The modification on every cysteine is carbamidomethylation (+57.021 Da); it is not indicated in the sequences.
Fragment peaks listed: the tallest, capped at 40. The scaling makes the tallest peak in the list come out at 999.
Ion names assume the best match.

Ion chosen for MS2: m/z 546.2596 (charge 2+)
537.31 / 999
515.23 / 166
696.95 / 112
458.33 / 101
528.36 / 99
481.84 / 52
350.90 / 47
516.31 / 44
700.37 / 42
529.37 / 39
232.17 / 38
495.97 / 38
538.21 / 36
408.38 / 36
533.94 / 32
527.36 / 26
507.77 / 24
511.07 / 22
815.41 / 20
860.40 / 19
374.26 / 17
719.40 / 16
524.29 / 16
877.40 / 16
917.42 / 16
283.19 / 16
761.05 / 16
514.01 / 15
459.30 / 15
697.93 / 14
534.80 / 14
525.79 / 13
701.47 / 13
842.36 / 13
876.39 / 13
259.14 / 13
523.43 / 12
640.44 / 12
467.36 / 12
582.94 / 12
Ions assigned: 232.17 = y2 +GR, 458.33 = y4 +PE, 515.23 = y5 +G, 700.37 = y7 +GK, 350.90 = y7++, 408.38 = y8++ +D, 481.84 = y9++ +F, 860.40 = b8, 917.42 = b9 +G, 537.31 = prec-H2O++, 459.30 = y4 iso1, 516.31 = y5 iso1, 701.47 = y7 iso1
Suggested sequence: EFDGKGPEGR
Confidence: 99%
Next best: n/a
Modified residues: none; Monoisotopic mass: 1090.5043 Da; Precursor mass error: +0.3 ppm; Matched intensity: 70%; Bond coverage: 7 of 9; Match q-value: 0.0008; Order not fixed by the main ion series: G4-K5, P7-E8

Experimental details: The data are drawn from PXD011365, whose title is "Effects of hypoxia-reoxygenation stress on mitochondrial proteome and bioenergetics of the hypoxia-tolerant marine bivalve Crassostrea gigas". Sample from Magallana gigas. Sample details: material: gill mitochondria; extract: phosphoprotein-enriched mitochondrial proteins. Protein cleavage by trypsin. Fragments were measured at unit resolution, so match them within 0.5 m/z.